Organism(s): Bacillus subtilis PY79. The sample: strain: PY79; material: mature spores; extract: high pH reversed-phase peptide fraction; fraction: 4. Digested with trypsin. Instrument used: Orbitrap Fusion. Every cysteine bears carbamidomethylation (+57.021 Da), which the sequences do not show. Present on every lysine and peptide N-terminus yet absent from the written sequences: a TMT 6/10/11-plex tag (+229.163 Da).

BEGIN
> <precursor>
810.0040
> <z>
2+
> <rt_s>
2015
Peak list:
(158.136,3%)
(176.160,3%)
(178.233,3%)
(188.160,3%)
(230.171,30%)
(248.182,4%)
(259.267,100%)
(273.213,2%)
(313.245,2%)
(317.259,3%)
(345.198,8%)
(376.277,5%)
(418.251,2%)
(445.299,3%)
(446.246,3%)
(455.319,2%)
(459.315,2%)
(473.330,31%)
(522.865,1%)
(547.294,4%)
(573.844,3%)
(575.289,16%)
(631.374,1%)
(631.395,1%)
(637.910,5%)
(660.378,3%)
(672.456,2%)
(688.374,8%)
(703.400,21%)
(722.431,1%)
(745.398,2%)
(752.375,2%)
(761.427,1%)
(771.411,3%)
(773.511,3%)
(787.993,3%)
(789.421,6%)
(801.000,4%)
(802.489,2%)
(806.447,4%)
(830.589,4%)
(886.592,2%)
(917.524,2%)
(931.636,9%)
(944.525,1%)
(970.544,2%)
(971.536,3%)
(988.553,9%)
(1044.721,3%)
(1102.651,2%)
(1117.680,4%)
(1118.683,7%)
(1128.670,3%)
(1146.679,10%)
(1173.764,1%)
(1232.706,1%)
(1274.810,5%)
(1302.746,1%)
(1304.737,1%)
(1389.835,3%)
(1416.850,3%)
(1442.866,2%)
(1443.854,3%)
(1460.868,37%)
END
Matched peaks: 230.171 = tag ion; 345.198 = b1; 376.277 = y1; 418.251 = a2; 446.246 = b2; 455.319 = y2-H2O; 473.330 = y2; 522.865 = y5++; 547.294 = a3; 573.844 = b6++; 575.289 = b3; 637.910 = y7++; 660.378 = a4; 688.374 = b4; 761.427 = a5; 771.411 = b5-H2O; 789.421 = b5; 801.000 = parent-H2O++; 830.589 = y3; 931.636 = y4; 1044.721 = y5; 1118.683 = a6; 1128.670 = b6-H2O; 1146.679 = b6; 1173.764 = y6; 1274.810 = y7
Plausible peptides:
- DTEITKPK [near certain, 99%]
Modifications: only the fixed ones | Matched intensity: 42% | Cleavages seen: 7 of 7 | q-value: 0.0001 | Protein match: Arginine transport ATP-binding protein ArtM (artM, P54537) | Order taken from the database: none